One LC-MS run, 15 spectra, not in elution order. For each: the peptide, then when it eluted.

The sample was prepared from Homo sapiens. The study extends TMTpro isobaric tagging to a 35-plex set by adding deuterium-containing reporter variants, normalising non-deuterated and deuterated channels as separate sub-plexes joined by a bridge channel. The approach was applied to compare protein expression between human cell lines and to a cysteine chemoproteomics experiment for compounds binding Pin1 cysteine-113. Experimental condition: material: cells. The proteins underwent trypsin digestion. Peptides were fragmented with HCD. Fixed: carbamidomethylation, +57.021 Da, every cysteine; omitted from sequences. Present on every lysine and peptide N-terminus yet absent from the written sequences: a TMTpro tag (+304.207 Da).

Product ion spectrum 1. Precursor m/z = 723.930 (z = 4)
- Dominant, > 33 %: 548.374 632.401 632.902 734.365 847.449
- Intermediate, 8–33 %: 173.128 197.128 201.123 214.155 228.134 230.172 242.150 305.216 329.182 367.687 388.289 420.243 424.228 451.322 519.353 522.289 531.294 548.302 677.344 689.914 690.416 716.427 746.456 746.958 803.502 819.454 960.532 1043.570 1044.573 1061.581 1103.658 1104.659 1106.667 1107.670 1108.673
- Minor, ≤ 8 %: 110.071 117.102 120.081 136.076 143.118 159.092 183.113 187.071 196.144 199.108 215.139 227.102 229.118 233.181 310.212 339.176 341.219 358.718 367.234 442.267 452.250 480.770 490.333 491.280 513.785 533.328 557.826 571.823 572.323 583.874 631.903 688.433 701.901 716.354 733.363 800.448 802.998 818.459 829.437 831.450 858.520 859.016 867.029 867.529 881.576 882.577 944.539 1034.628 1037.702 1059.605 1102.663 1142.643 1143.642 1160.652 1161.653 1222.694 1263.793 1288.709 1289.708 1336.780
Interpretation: DAGEGLLTVQILDPEGKPK
Reliability: 0.99
Marked peaks: 173.128 [TV-CO internal], 183.113 [TV-H2O internal], 187.071 [GE internal], 197.128 [LT-H2O internal], 199.108 [PE-CO internal], 201.123 [TV internal], 214.155 [QI-CO internal], 215.139 [LT internal], 227.102 [PE internal], 228.134 [VQ internal], 229.118 [LD internal], 242.150 [QI internal], 305.216 [cleaved tag], 329.182 [TVQ internal], 341.219 [VQI internal], 420.243 [b1], 442.267 [LTVQ internal], 451.322 [y1], 490.333 [GK internal], 491.280 [b2], 519.353 [y4^2+], 548.302 [b3], 548.374 [y2], 583.874 [y5^2+], 632.401 [y6^2+], 632.902 [y6^2+ M+1], 677.344 [b4], 689.914 [y7^2+], 690.416 [y7^2+ M+1], 716.354 [b5-H2O], 716.427 [PEGK internal], 734.365 [b5], 746.456 [y8^2+], 746.958 [y8^2+ M+1], 802.998 [y9^2+], 803.502 [y9^2+ M+1], 819.454 [a6], 829.437 [b6-H2O], 847.449 [b6], 858.520 [y10-NH3^2+], 859.016 [y10-NH3^2+ M+1], 867.029 [y10^2+], 867.529 [y10^2+ M+1], 960.532 [b7], 1037.702 [y4], 1043.570 [b8-H2O], 1044.573 [b8-H2O M+1], 1061.581 [b8], 1108.673 [y15^2+], 1142.643 [b9-H2O], 1143.642 [b9-H2O M+1], 1160.652 [b9], 1161.653 [b9 M+1], 1263.793 [y6], 1288.709 [b10], 1289.708 [b10 M+1]
RT: 84.5 min

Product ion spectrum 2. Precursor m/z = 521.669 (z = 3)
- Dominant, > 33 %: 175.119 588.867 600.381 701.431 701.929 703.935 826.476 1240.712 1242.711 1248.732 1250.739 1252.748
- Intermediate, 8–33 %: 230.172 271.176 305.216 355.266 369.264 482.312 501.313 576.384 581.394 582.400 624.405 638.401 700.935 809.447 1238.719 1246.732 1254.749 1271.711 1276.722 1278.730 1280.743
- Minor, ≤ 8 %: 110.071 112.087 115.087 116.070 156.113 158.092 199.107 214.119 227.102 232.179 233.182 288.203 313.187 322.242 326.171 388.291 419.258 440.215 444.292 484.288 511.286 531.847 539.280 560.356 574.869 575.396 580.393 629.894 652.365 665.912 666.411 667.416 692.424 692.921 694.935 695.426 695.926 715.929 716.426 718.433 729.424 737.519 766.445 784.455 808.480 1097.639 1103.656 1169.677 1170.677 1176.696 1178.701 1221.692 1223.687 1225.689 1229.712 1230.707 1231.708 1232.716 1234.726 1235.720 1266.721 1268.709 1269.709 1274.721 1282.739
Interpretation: KPEVGGVIR
Reliability: 0.99
Marked peaks: 112.087 [immonium R-NH3], 158.092 [y1-NH3], 175.119 [y1], 214.119 [VGG internal], 271.176 [y2-NH3], 288.203 [y2], 305.216 [cleaved tag], 313.187 [VGGV internal], 326.171 [PEV internal], 369.264 [b1^2+], 440.215 [PEVGG internal], 444.292 [y4], 482.312 [b3^2+], 484.288 [y5-NH3], 501.313 [y5], 531.847 [b4^2+], 539.280 [PEVGGV internal], 560.356 [b5^2+], 588.867 [b6^2+], 600.381 [y6], 629.894 [b7-NH3^2+], 638.401 [b7^2+], 694.935 [b8^2+], 729.424 [y7], 737.519 [b1], 808.480 [y8-H2O], 809.447 [y8-NH3], 826.476 [y8]
RT: 30.9 min

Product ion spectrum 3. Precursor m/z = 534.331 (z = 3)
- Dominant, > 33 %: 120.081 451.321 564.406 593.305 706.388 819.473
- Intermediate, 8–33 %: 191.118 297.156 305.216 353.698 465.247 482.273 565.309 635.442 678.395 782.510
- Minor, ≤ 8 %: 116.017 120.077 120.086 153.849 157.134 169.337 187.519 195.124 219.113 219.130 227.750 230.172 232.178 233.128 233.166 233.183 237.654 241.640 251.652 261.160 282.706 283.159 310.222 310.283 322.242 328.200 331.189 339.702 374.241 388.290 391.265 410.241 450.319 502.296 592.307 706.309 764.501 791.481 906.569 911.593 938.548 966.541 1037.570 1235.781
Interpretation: CQLLFALK
Reliability: 0.99
Marked peaks: 120.081 [immonium F], 191.118 [FA-CO internal], 219.113 [FA internal], 233.166 [LF-CO internal], 261.160 [LF internal], 282.706 [y2^2+], 305.216 [cleaved tag], 451.321 [y1], 465.247 [b1], 564.406 [y2], 565.309 [a2], 593.305 [b2], 635.442 [y3], 678.395 [a3], 706.388 [b3], 764.501 [y4-H2O], 782.510 [y4], 791.481 [a4], 819.473 [b4], 938.548 [a5], 966.541 [b5], 1037.570 [b6]
RT: 83.8 min

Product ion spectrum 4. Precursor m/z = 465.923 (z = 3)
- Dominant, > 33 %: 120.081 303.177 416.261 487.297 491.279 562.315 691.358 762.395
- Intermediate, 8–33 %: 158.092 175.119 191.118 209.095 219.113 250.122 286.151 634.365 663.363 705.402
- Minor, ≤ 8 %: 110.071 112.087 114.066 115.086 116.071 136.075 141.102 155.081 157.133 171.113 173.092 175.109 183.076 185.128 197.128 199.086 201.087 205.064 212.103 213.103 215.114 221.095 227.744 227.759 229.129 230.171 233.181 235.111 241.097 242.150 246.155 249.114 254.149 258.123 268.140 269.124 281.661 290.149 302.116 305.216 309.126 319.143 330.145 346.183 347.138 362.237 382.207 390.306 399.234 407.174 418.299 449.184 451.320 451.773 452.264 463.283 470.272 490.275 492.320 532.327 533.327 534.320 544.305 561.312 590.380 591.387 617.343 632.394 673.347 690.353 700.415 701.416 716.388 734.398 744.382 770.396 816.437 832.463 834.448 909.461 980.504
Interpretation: GEAEAFAIGAR
Reliability: 0.99
Marked peaks: 112.087 [immonium R-NH3], 120.081 [immonium F], 157.133 [AI-CO internal], 158.092 [y1-NH3], 171.113 [IG internal], 173.092 [EA-CO internal], 175.119 [y1], 183.076 [EA-H2O internal], 185.128 [AI internal], 191.118 [AF-CO internal], 201.087 [EA internal], 219.113 [AF internal], 229.129 [y2-NH3], 242.150 [AIG internal], 246.155 [y2], 286.151 [y3-NH3], 290.149 [AFA internal], 303.177 [y3], 305.216 [cleaved tag], 362.237 [b1], 399.234 [y4-NH3], 416.261 [y4], 463.283 [a2], 470.272 [y5-NH3], 487.297 [y5], 491.279 [b2], 534.320 [a3], 544.305 [b3-H2O], 562.315 [b3], 617.343 [y6-NH3], 634.365 [y6], 663.363 [a4], 673.347 [b4-H2O], 691.358 [b4], 705.402 [y7], 734.398 [a5], 744.382 [b5-H2O], 762.395 [b5], 816.437 [y8-H2O], 834.448 [y8], 909.461 [b6], 980.504 [b7]
RT: 36.0 min

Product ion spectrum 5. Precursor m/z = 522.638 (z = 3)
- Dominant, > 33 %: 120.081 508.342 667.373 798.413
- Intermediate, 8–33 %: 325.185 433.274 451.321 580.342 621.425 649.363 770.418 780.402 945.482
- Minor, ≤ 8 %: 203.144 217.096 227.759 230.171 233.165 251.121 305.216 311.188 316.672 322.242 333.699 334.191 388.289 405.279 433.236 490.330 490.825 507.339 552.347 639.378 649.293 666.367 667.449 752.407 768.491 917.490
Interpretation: QFSMFLGK
Reliability: 0.99
Marked peaks: 120.081 [immonium F], 305.216 [cleaved tag], 405.279 [a1], 433.274 [b1], 451.321 [y1], 490.330 [y2-H2O], 508.342 [y2], 552.347 [a2], 580.342 [b2], 621.425 [y3], 639.378 [a3], 649.363 [b3-H2O], 667.373 [b3], 768.491 [y4], 770.418 [a4], 780.402 [b4-H2O], 798.413 [b4], 917.490 [a5], 945.482 [b5]
RT: 75.7 min

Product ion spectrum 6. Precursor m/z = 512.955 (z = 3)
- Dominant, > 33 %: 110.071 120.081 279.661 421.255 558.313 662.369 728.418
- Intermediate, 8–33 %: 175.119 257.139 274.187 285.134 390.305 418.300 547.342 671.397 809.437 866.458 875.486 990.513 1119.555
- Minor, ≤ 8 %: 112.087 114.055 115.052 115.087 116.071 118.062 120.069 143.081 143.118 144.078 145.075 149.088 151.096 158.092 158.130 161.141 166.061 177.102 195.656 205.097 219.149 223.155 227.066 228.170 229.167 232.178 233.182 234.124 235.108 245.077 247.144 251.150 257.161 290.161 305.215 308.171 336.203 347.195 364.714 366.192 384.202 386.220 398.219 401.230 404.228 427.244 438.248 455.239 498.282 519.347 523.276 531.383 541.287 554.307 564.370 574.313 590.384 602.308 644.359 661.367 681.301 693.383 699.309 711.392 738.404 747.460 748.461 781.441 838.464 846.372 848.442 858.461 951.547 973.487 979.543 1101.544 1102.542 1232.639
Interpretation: IEDFGLHFVR
Reliability: 0.99
Marked peaks: 110.071 [immonium H], 112.087 [immonium R-NH3], 120.081 [immonium F], 158.092 [y1-NH3], 175.119 [y1], 177.102 [FG-CO internal], 205.097 [FG internal], 219.149 [FV-CO internal], 223.155 [LH-CO internal], 227.066 [ED-H2O internal], 245.077 [ED internal], 247.144 [FV internal], 251.150 [LH internal], 257.139 [HF-CO internal], 257.161 [y2-NH3], 274.187 [y2], 279.661 [y4^2+], 285.134 [HF internal], 305.215 [cleaved tag], 308.171 [GLH internal], 336.203 [y5^2+], 364.714 [y6^2+], 384.202 [HFV internal], 390.305 [a1], 398.219 [LHF internal], 404.228 [y3-NH3], 418.300 [b1], 421.255 [y3], 438.248 [y7^2+], 455.239 [FGLH internal], 519.347 [a2], 541.287 [y4-NH3], 547.342 [b2], 558.313 [y4], 644.359 [b3-H2O], 662.369 [b3], 671.397 [y5], 711.392 [y6-NH3], 728.418 [y6], 781.441 [a4], 809.437 [b4], 838.464 [a5], 848.442 [b5-H2O], 858.461 [y7-NH3], 866.458 [b5], 875.486 [y7], 951.547 [a6], 973.487 [y8-NH3], 979.543 [b6], 990.513 [y8], 1101.544 [y9-H2O], 1102.542 [y9-H2O M+1], 1119.555 [y9]
RT: 70.3 min

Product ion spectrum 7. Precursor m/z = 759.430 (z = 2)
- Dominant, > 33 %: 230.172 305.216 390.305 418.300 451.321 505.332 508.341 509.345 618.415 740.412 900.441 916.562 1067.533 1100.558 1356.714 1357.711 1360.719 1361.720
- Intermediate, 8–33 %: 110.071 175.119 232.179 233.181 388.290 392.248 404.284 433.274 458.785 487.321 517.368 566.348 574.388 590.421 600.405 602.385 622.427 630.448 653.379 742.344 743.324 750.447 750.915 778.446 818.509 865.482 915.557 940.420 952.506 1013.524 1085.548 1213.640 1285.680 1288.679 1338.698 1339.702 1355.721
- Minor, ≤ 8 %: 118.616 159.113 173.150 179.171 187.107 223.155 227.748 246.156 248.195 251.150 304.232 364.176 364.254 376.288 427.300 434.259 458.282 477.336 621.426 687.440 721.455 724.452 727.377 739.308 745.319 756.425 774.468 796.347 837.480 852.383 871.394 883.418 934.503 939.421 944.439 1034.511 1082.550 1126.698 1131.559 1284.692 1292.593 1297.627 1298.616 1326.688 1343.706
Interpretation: ISICSSDK
Reliability: 0.99
Marked peaks: 305.216 [cleaved tag], 390.305 [a1], 418.300 [b1], 451.321 [y1], 477.336 [a2], 487.321 [b2-H2O], 505.332 [b2], 566.348 [y2], 590.421 [a3], 600.405 [b3-H2O], 618.415 [b3], 653.379 [y3], 740.412 [y4], 750.447 [a4], 750.915 [precursor-NH3^2+], 778.446 [b4], 837.480 [a5], 865.482 [b5], 883.418 [y5-NH3], 900.441 [y5], 934.503 [b6-H2O], 952.506 [b6], 1013.524 [y6], 1067.533 [b7], 1082.550 [y7-H2O], 1100.558 [y7]
RT: 35.2 min

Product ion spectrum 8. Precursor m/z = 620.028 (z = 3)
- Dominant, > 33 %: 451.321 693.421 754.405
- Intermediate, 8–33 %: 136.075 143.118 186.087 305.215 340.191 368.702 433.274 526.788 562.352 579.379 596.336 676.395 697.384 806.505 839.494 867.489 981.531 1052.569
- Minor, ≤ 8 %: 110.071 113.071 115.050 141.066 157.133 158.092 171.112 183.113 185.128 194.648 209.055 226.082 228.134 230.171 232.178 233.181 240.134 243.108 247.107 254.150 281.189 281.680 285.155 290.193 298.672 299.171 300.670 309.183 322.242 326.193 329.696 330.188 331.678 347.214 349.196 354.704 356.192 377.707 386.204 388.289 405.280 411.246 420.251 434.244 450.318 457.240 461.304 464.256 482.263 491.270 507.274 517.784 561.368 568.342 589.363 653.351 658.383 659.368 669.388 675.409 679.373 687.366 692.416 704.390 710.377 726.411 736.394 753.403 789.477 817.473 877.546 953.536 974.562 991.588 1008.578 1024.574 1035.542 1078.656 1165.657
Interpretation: QYTGINAINQK
Reliability: 0.99
Marked peaks: 136.075 [immonium Y], 143.118 [GI-CO internal], 157.133 [AI-CO internal], 158.092 [NA-CO internal], 171.112 [GI internal], 185.128 [AI internal], 186.087 [NA internal], 228.134 [IN internal], 243.108 [NQ internal], 281.680 [y2-NH3^2+], 285.155 [GIN internal], 290.193 [y2^2+], 299.171 [INA internal], 305.215 [cleaved tag], 347.214 [y3^2+], 356.192 [INQ internal], 386.204 [TGIN internal], 405.280 [a1], 433.274 [b1], 451.321 [y1], 561.368 [y2-H2O], 562.352 [y2-NH3], 568.342 [a2], 579.379 [y2], 596.336 [b2], 669.388 [a3], 675.409 [y3-H2O], 676.395 [y3-NH3], 679.373 [b3-H2O], 693.421 [y3], 697.384 [b3], 726.411 [a4], 736.394 [b4-H2O], 754.405 [b4], 789.477 [y4-NH3], 806.505 [y4], 839.494 [a5], 867.489 [b5], 877.546 [y5], 953.536 [a6], 974.562 [y6-NH3], 981.531 [b6], 991.588 [y6], 1024.574 [a7], 1035.542 [b7-NH3], 1052.569 [b7], 1165.657 [b8]
RT: 39.6 min

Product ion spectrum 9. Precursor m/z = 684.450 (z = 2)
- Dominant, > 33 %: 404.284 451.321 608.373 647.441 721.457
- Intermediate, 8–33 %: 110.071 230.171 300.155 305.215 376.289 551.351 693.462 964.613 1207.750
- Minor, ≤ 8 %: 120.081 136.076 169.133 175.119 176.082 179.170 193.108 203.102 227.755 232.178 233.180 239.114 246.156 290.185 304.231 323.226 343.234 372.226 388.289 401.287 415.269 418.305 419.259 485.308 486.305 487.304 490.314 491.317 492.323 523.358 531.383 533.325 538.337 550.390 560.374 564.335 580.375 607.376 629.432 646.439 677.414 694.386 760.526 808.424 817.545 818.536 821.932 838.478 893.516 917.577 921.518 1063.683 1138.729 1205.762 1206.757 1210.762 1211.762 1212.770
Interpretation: VFGIPVK
Reliability: 0.99
Marked peaks: 120.081 [immonium F], 305.215 [cleaved tag], 376.289 [a1], 404.284 [b1], 451.321 [y1], 523.358 [a2], 550.390 [y2], 551.351 [b2], 580.375 [a3], 608.373 [b3], 629.432 [y3-H2O], 647.441 [y3], 693.462 [a4], 721.457 [b4], 760.526 [y4], 817.545 [y5], 917.577 [b6], 964.613 [y6]
RT: 71.4 min

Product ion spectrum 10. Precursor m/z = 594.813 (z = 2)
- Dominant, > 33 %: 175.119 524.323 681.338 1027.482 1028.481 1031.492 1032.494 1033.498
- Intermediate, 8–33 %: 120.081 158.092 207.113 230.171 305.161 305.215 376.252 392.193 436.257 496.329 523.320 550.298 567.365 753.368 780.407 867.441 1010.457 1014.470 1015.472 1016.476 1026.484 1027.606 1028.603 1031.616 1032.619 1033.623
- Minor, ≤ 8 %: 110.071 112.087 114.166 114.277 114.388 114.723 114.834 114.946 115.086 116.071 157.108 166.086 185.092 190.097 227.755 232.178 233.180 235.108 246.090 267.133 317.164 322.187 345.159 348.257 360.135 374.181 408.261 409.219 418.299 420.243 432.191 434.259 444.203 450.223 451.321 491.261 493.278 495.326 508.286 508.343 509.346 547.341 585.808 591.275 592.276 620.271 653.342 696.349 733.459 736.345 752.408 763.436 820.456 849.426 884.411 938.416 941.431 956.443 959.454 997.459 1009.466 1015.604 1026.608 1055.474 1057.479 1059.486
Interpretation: MGGMVSFR
Reliability: 0.99
Marked peaks: 112.087 [immonium R-NH3], 120.081 [immonium F], 157.108 [y1-H2O], 158.092 [y1-NH3], 175.119 [y1], 246.090 [GGM internal], 305.161 [y2-NH3], 305.215 [cleaved tag], 322.187 [y2], 345.159 [GGMV internal], 392.193 [y3-NH3], 408.261 [a1], 409.219 [y3], 436.257 [b1], 491.261 [y4-NH3], 493.278 [b2], 508.286 [y4], 550.298 [b3], 585.808 [precursor-H2O^2+], 653.342 [a4], 681.338 [b4], 696.349 [y6], 736.345 [y7-NH3], 752.408 [a5], 753.368 [y7], 780.407 [b5], 849.426 [b6-H2O], 867.441 [b6]
RT: 44.5 min

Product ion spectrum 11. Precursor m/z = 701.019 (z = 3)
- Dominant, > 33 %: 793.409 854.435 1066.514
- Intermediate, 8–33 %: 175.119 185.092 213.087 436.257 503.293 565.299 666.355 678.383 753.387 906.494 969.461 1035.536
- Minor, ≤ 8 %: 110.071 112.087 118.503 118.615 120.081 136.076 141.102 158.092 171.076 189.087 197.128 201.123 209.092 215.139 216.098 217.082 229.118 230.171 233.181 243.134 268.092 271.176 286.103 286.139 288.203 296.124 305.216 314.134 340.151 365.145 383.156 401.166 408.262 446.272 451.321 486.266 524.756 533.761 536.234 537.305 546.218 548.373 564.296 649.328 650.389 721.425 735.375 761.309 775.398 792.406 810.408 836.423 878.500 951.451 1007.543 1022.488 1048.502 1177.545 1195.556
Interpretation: MELDLEPDTSYGGTLR
Reliability: 0.99
Marked peaks: 112.087 [immonium R-NH3], 136.076 [immonium Y], 158.092 [y1-NH3], 171.076 [TS-H2O internal], 175.119 [y1], 185.092 [PD-CO internal], 189.087 [TS internal], 197.128 [TL-H2O internal], 201.123 [LD-CO internal], 213.087 [PD internal], 215.139 [TL internal], 216.098 [GGT internal], 217.082 [DT internal], 229.118 [LD internal], 243.134 [EL internal], 271.176 [y2-NH3], 288.203 [y2], 296.124 [PDT-H2O internal], 305.216 [cleaved tag], 314.134 [PDT internal], 365.145 [SYGG internal], 401.166 [PDTS internal], 408.262 [a1], 436.257 [b1], 446.272 [y4], 486.266 [y5-NH3], 503.293 [y5], 524.756 [y10-H2O^2+], 533.761 [y10^2+], 537.305 [a2], 565.299 [b2], 649.328 [y6-NH3], 650.389 [a3], 666.355 [y6], 678.383 [b3], 735.375 [y7-H2O], 753.387 [y7], 775.398 [b4-H2O], 793.409 [b4], 836.423 [y8-H2O], 854.435 [y8], 878.500 [a5], 906.494 [b5], 951.451 [y9-H2O], 969.461 [y9], 1007.543 [a6], 1035.536 [b6], 1048.502 [y10-H2O], 1066.514 [y10], 1177.545 [y11-H2O], 1195.556 [y11]
RT: 68.5 min

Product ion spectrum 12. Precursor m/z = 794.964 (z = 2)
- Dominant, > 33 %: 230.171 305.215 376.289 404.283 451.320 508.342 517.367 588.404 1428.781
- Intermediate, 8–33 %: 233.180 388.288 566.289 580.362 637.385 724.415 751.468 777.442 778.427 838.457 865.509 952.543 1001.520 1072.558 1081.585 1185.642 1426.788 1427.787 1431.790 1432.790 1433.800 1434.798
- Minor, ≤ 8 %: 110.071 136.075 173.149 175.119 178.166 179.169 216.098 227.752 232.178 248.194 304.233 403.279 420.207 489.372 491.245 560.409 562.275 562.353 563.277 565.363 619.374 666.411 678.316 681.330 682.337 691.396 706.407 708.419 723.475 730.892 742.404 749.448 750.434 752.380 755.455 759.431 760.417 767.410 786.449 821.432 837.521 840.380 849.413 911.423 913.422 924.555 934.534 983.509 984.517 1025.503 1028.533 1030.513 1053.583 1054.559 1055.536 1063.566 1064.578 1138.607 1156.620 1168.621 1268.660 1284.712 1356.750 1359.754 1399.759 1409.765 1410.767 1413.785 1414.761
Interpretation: VIAYNSEGK
Reliability: 0.99
Marked peaks: 136.075 [immonium Y], 305.215 [cleaved tag], 376.289 [a1], 404.283 [b1], 451.320 [y1], 489.372 [a2], 508.342 [y2], 517.367 [b2], 560.409 [a3], 588.404 [b3], 619.374 [y3-H2O], 637.385 [y3], 706.407 [y4-H2O], 723.475 [a4], 724.415 [y4], 751.468 [b4], 786.449 [precursor-NH3^2+], 821.432 [y5-NH3], 837.521 [a5], 838.457 [y5], 865.509 [b5], 934.534 [b6-H2O], 952.543 [b6], 983.509 [y6-H2O], 1001.520 [y6], 1054.559 [y7-H2O], 1055.536 [y7-NH3], 1063.566 [b7-H2O], 1072.558 [y7], 1081.585 [b7], 1138.607 [b8], 1168.621 [y8-NH3], 1185.642 [y8]
RT: 33.8 min

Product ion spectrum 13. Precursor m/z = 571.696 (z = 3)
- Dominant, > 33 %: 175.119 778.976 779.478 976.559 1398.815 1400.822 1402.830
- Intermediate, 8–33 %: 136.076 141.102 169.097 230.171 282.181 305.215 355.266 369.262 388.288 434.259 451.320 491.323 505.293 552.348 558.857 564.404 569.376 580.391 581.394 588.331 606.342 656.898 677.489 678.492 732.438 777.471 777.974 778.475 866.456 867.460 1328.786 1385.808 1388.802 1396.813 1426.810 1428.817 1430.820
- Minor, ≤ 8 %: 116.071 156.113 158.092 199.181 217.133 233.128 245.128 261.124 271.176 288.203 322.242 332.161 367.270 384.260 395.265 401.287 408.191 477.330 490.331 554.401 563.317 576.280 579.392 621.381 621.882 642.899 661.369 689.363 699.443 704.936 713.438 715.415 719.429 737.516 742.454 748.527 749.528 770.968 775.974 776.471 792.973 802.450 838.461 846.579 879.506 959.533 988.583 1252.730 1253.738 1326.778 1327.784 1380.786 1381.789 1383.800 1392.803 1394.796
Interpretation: KPFYPALIR
Reliability: 0.99
Marked peaks: 136.076 [immonium Y], 158.092 [y1-NH3], 175.119 [y1], 271.176 [y2-NH3], 282.181 [PAL internal], 288.203 [y2], 305.215 [cleaved tag], 332.161 [YPA internal], 369.262 [b1^2+], 384.260 [y3-NH3], 395.265 [PALI internal], 401.287 [y3], 408.191 [PFY internal], 491.323 [b3^2+], 552.348 [y5-NH3], 569.376 [y5], 576.280 [PFYPA internal], 621.381 [b5^2+], 621.882 [b5^2+ M+1], 656.898 [b6^2+], 689.363 [PFYPAL internal], 713.438 [b7^2+], 715.415 [y6-NH3], 732.438 [y6], 737.516 [b1], 879.506 [y7], 959.533 [y8-NH3], 976.559 [y8]
RT: 57.2 min

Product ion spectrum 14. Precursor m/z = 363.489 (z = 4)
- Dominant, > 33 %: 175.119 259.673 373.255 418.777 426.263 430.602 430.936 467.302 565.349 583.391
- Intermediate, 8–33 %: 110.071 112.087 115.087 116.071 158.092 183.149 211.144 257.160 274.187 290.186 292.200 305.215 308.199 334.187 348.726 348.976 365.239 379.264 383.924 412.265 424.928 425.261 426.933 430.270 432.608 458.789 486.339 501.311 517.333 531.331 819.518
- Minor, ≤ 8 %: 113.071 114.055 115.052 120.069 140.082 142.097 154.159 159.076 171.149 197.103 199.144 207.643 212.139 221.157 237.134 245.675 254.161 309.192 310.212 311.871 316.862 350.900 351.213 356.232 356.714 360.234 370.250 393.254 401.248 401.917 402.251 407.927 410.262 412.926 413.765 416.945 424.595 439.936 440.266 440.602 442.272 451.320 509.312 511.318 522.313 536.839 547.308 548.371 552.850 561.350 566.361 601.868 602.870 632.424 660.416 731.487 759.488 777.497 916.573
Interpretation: GRPPRPLVVR
Reliability: 0.99
Marked peaks: 112.087 [immonium R-NH3], 158.092 [y1-NH3], 171.149 [VV-CO internal], 175.119 [y1], 183.149 [PL-CO internal], 199.144 [VV internal], 211.144 [PL internal], 254.161 [RP internal], 257.160 [y2-NH3], 259.673 [b2^2+], 274.187 [y2], 290.186 [b5^3+], 292.200 [y5^2+], 305.215 [cleaved tag], 308.199 [b3^2+], 310.212 [PLV internal], 311.871 [y8^3+], 351.213 [RPP internal], 356.232 [y3-NH3], 360.234 [b7^3+], 370.250 [y6^2+], 373.255 [y3], 393.254 [b8^3+], 410.262 [y7-NH3^2+], 418.777 [y7^2+], 426.263 [b5-NH3^2+], 458.789 [y8-NH3^2+], 467.302 [y8^2+], 486.339 [y4], 501.311 [b2-NH3], 531.331 [b7-NH3^2+], 536.839 [y9-NH3^2+], 561.350 [PPRPL internal], 566.361 [y5-NH3], 583.391 [y5], 660.416 [PPRPLV internal], 819.518 [y7-NH3], 916.573 [y8-NH3]
RT: 15.2 min

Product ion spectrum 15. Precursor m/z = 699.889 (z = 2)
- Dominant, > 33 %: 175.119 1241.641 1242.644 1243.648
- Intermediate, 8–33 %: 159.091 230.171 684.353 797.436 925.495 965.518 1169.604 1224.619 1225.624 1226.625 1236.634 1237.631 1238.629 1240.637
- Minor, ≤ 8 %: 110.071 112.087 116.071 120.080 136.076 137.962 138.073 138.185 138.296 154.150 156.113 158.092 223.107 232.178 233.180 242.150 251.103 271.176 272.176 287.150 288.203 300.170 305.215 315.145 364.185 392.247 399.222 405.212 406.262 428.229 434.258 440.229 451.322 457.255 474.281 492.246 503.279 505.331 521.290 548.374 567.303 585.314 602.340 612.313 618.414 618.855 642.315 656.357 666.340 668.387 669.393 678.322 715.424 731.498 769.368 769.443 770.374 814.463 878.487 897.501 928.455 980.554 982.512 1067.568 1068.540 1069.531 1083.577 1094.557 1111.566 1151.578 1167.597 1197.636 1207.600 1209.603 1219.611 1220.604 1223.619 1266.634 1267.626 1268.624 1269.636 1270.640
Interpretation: ESYLQWLR
Reliability: 0.99
Marked peaks: 112.087 [immonium R-NH3], 136.076 [immonium Y], 158.092 [y1-NH3], 159.091 [immonium W], 175.119 [y1], 271.176 [y2-NH3], 288.203 [y2], 305.215 [cleaved tag], 364.185 [SYL internal], 405.212 [YLQ internal], 406.262 [a1], 428.229 [LQW internal], 434.258 [b1], 457.255 [y3-NH3], 474.281 [y3], 492.246 [SYLQ internal], 503.279 [b2-H2O], 521.290 [b2], 585.314 [y4-NH3], 602.340 [y4], 656.357 [a3], 666.340 [b3-H2O], 684.353 [b3], 715.424 [y5], 769.443 [a4], 797.436 [b4], 878.487 [y6], 897.501 [a5], 925.495 [b5], 965.518 [y7], 1083.577 [a6], 1094.557 [b6-NH3], 1111.566 [b6]
RT: 69.3 min